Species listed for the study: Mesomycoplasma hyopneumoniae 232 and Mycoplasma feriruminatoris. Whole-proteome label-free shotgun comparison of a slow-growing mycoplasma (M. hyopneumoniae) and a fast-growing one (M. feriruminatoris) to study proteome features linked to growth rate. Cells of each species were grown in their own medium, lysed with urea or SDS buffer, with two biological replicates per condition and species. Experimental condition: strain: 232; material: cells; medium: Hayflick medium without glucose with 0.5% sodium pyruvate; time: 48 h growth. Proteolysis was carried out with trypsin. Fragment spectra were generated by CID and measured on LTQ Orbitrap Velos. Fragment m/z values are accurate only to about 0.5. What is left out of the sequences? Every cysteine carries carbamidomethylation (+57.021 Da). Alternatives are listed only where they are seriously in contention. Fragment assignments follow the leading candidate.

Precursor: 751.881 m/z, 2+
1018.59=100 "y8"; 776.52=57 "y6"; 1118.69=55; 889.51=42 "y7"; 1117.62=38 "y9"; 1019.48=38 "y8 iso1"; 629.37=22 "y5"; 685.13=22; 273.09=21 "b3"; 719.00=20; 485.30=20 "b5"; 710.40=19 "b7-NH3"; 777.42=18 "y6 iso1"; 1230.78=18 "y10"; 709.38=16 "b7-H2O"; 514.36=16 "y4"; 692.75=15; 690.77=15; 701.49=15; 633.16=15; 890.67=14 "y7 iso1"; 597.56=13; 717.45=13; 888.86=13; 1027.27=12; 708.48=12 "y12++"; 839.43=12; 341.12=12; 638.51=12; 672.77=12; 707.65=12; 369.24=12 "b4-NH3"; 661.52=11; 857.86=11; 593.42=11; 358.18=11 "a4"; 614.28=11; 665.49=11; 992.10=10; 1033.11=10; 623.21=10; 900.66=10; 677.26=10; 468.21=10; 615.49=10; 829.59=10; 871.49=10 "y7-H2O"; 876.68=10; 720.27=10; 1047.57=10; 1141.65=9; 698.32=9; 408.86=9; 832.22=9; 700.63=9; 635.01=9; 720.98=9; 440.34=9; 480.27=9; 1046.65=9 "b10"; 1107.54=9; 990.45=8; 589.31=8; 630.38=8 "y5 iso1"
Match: SNALVELFDGYFK
Probability correct: 99%
Not ruled out: none
Chemical formula: C71H103N15O21
Matched intensity: 48%
Backbone bonds with an ion: 9 of 12
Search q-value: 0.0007
Protein: Uncharacterized protein (mhp539, Q600B7)
Observed mass: 1501.747 Da
Order not fixed by the main ion series: N2-A3, Y11-K13